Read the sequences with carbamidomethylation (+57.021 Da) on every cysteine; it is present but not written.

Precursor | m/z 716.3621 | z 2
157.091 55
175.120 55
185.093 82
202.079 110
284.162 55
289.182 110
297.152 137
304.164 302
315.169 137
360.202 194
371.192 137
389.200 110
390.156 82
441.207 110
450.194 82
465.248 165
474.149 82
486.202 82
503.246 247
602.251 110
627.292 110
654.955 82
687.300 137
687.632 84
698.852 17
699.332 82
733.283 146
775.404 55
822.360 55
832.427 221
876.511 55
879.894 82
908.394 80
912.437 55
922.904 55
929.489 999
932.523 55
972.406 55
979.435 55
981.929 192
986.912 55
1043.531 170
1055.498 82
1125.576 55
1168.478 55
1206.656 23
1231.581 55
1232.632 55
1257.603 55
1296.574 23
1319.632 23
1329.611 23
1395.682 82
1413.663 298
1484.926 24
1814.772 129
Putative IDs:
1. LSTSNPGSSQIANR (confident, 99%)
Modified residues: none; Elemental formula: C57H98N20O23; Theoretical neutral mass: 1430.7114 Da; Bond coverage: 7 of 13; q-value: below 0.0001; Observed mass: 1430.710 Da; Stretches of unproven order: L1-S2, T3-S4, S8-I11, A12-N13
Fragment annotation:
157.091 55 ?
175.120 55 y1
185.093 82 ?
202.079 110 ?
284.162 55 b3-H2O
289.182 110 ?
297.152 137 ?
304.164 302 ?
315.169 137 ?
360.202 194 y3
371.192 137 b4-H2O
389.200 110 b4
390.156 82 ?
441.207 110 ?
450.194 82 ?
465.248 165 y9++
474.149 82 ?
486.202 82 ?
503.246 247 b5
602.251 110 ?
627.292 110 ?
654.955 82 ?
687.300 137 ?
687.632 84 ?
698.852 17 ?
699.332 82 ?
733.283 146 ?
775.404 55 y7
822.360 55 ?
832.427 221 y8
876.511 55 ?
879.894 82 ?
908.394 80 ?
912.437 55 y9-NH3
922.904 55 ?
929.489 999 y9
932.523 55 ?
972.406 55 ?
979.435 55 ?
981.929 192 ?
986.912 55 ?
1043.531 170 y10
1055.498 82 b11-NH3
1125.576 55 ?
1168.478 55 ?
1206.656 23 ?
1231.581 55 y12
1232.632 55 ?
1257.603 55 b13
1296.574 23 ?
1319.632 23 ?
1329.611 23 ?
1395.682 82 ?
1413.663 298 ?
1484.926 24 ?
1814.772 129 ?

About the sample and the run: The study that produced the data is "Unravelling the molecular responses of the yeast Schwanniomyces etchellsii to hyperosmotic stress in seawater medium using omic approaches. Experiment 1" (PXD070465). The sample: organism: Schwanniomyces etchellsii; strain: CECT 11406; material: yeast cells. The protein sample was treated with trypsin for digestion. Spectrometer: TripleTOF 6600+.